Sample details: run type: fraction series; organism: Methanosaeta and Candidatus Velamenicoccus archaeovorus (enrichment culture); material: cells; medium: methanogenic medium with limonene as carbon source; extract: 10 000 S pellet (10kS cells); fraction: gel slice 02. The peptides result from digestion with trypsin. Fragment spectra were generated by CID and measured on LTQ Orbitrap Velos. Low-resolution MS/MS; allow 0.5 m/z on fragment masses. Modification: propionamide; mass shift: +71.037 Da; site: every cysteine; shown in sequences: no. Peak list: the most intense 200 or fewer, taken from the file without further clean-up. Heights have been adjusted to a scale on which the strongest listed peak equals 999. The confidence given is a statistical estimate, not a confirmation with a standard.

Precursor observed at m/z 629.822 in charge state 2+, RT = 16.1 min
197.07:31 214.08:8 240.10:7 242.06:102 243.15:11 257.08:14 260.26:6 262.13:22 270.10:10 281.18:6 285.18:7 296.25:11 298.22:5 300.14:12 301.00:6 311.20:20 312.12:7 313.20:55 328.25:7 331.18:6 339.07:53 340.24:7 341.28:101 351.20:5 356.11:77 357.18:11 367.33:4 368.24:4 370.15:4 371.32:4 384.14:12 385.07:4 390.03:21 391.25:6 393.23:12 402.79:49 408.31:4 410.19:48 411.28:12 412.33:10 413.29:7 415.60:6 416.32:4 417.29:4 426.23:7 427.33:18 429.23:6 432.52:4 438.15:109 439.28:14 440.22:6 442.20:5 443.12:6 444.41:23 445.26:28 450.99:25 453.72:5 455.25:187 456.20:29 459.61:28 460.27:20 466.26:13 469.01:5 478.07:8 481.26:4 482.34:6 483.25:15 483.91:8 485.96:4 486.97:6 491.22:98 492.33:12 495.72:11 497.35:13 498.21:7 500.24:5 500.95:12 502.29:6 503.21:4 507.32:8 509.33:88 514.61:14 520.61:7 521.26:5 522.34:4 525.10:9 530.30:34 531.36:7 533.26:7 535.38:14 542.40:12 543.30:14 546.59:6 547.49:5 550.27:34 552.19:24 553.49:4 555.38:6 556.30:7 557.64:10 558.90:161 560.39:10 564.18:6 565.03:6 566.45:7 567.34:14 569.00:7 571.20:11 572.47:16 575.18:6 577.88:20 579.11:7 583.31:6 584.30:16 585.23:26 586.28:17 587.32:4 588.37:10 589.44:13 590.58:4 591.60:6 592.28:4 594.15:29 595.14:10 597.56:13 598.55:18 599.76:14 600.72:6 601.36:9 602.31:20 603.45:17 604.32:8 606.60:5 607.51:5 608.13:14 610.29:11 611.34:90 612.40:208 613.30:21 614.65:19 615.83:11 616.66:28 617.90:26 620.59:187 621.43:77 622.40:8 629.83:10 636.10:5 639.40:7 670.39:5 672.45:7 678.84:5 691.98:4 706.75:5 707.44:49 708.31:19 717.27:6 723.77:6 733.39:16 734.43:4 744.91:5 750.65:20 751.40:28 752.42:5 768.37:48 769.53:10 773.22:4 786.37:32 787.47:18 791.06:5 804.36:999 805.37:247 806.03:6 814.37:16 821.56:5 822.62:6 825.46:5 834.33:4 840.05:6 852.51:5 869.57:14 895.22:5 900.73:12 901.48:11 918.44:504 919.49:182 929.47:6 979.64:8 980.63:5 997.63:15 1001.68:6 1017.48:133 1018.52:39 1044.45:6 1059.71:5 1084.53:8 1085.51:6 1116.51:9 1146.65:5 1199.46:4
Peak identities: 262.13 = y2, 491.22 = y4, 707.44 = y6, 804.36 = y7, 402.79 = y7²⁺, 918.44 = y8, 459.61 = y8²⁺, 1017.48 = y9, 509.33 = y9²⁺, 558.90 = y10²⁺, 242.06 = b3, 341.28 = b4, 455.25 = b5, 552.19 = b6, 768.37 = b8, 602.31 = y5-H2O, 786.37 = y7-H2O, 438.15 = b5-NH3, 751.40 = b8-NH3, 313.20 = a4, 611.34 = a7, 620.59 = precursor-H2O²⁺, 439.28 = b5-NH3+i, 456.20 = b5+i, 492.33 = y4+i, 708.31 = y6+i, 752.42 = b8-NH3+i, 769.53 = b8+i, 787.47 = y7-H2O+i, 805.37 = y7+i, 919.49 = y8+i, 1018.52 = y9+i
Proposed peptide: AAVVNPSETQSR
Confidence: 0.99
Modifications: none
Bond coverage: 7 of 11
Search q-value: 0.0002
Order not shown by the fragments: S7-E8, T9-Q10, S11-R12